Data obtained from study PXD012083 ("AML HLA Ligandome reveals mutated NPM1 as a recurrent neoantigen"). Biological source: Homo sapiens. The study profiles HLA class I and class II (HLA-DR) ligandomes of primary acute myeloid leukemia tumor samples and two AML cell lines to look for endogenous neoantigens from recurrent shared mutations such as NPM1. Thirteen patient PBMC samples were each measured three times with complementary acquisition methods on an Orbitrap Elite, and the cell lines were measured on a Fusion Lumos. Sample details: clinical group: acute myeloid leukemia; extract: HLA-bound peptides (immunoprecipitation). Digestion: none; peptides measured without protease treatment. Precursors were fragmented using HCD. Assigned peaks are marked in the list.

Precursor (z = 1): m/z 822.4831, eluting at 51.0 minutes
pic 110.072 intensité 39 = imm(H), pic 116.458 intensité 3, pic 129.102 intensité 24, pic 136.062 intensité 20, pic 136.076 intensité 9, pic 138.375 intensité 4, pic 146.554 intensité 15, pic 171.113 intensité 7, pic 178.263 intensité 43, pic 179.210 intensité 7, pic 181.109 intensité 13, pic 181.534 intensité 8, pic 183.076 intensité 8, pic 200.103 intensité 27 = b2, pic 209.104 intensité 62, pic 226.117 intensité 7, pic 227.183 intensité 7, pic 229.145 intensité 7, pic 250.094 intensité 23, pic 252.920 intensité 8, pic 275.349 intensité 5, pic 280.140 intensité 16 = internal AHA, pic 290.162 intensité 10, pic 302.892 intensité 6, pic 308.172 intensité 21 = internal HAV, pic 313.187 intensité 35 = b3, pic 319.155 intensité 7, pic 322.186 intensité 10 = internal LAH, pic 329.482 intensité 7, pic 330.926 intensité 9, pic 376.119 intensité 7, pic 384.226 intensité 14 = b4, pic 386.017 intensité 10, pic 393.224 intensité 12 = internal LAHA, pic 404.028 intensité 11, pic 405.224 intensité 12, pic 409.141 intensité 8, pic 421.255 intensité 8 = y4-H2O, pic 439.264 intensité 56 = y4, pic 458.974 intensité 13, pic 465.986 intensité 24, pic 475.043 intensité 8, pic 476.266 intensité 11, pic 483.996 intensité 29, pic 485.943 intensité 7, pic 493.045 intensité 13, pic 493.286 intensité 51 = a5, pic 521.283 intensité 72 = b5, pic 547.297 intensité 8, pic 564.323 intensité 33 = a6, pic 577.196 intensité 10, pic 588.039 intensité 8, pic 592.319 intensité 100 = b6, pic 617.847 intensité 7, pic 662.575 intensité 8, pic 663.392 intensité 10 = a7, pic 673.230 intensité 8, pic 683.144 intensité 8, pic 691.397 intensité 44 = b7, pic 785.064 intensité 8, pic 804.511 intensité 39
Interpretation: AQLAHAVL
Confidence: 98%
Not ruled out: none close
Mods: none; Mass error: -0.1 ppm; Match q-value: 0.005; Protein: Syntaxin-binding protein 2 (STXBP2, Q15833); Location: 199-206; Taxon: Homo sapiens